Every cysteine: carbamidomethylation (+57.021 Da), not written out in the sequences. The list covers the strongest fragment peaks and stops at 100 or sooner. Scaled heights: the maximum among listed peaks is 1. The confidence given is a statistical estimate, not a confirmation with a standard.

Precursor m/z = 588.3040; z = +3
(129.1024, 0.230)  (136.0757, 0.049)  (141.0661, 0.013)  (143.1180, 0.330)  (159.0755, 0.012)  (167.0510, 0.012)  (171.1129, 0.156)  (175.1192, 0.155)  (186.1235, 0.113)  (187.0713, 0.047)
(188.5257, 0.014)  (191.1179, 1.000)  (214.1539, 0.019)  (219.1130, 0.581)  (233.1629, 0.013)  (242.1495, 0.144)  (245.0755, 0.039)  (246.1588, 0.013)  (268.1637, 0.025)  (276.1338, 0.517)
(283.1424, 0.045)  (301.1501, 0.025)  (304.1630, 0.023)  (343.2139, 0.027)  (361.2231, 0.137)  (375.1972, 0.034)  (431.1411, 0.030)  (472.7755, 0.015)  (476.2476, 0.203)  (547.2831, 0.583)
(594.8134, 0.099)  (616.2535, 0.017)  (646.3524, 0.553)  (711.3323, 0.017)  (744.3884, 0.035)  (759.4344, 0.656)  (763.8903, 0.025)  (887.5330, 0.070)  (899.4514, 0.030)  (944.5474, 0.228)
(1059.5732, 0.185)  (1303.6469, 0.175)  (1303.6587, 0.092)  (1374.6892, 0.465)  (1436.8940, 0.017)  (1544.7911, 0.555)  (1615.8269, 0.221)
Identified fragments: 175.1192 (y1 +R), 304.1630 (y2 +E), 375.1972 (y3 +A), 476.2476 (y4 +T), 547.2831 (y5 +A), 646.3524 (y6 +V), 759.4344 (y7 +L), 887.5330 (y8 +K), 944.5474 (y9 +G), 472.7755 (y9^2), 1059.5732 (y10 +D), 594.8134 (y11^2 +E), 1303.6469 (y12 +D), 1374.6892 (y13 +A), 744.3884 (y14^2 +I), 1544.7911 (y15 +G), 1615.8269 (y16 +A), 219.1130 (b2 +FA), 276.1338 (b3 +G), 763.8903 (y15-18^2), 191.1179 (a2), 143.1180 (internal-GI-28), 159.0755 (internal-AD-28), 171.1129 (internal-GI), 186.1235 (internal-GK), 187.0713 (internal-AD), 242.1495 (internal-AGI), 245.0755 (internal-DE), 301.1501 (internal-DGK), 431.1411 (internal-ADED)
Top hit: FAGIADEDGKLVATAER
ID confidence: 99%
Modifications: none
Chemical formula: C76H123N21O27
Theoretical neutral mass: 1761.8897 Da
Cleavages seen: 16 of 16
Protein match: Roadblock/LAMTOR2 domain-containing protein (NVIE_016030, A0A060HKV5)
Species: Nitrososphaera viennensis
Observed mass: 1761.890 Da

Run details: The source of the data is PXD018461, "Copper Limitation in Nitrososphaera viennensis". In terms of species, the sample is from Nitrososphaera viennensis EN76. Experimental condition: strain: EN76; material: cells; treatment: copper limitation (TETA chelator); time: 13 days; extract: TRIzol protein extract. The protein sample was treated with trypsin for digestion. Analysis was carried out on Q Exactive Plus. Processing: isotope clusters collapsed and converted to charge 1; other peaks left as measured.